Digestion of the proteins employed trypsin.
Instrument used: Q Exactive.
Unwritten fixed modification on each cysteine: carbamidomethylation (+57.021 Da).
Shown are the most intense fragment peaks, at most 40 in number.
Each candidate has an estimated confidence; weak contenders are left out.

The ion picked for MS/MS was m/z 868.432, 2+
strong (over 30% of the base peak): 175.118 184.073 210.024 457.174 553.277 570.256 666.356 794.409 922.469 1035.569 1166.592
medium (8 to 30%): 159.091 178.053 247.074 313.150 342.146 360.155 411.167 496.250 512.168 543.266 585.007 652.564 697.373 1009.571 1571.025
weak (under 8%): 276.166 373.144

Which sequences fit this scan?
- (pyro)-QVMDLMLQQIGGYTR 0.99

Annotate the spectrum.
y1 175.12 | y2 276.17 | y4 496.25 | y5 553.28 | y6 666.36 | y7 794.41 | y8 922.47 | y10 1166.59 | b3 342.15 | b4 457.17 | b5 570.26 | internal MD 247.07 | internal MDL 360.16

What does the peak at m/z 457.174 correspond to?
m/z 457.174 is due to b4, that is, the first 4 residues (QVMD), charge 1+.